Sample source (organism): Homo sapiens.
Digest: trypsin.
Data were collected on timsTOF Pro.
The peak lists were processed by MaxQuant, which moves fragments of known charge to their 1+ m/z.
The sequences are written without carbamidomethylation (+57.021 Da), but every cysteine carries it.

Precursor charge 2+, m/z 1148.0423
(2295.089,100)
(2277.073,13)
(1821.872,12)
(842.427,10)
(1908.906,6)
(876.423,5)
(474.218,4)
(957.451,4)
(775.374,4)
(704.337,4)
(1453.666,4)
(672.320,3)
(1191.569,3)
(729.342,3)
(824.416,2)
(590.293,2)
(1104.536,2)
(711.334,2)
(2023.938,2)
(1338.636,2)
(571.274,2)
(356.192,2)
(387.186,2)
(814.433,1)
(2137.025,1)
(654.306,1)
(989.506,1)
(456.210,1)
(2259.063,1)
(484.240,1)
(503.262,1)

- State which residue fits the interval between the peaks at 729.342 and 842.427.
  For a gap of 113.085, the match is leucine or isoleucine (L/I), with residue mass 113.084.

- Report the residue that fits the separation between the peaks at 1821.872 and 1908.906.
  The residue mass of serine (S) is 87.032, which matches the gap of 87.034.

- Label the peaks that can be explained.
  y3 356.192; b4 387.186; b5-H2O 456.210; b5 474.218; int PTGID 484.240; y4 503.262; b6 571.274; y5 590.293; b7-H2O 654.306; b7 672.320; y6 704.337; b8-H2O 711.334; b8 729.342; y7 775.374; a9 814.433; b9-H2O 824.416; b9 842.427; y8 876.423; b10 957.451; y9 989.506; b11 1104.536; b12 1191.569; y12 1338.636; y13 1453.666; y17 1821.872; y18 1908.906; y19 2023.938; y20 2137.025; parent 2295.089

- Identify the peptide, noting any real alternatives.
  TGLDSPTGIDFSDITANSFTVH (0.99)

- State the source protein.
  Fibronectin (FN1, P02751), residues 1447 to 1468.

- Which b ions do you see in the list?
  b4, b5, b6, b7, b8, b9, b10, b11 and b12.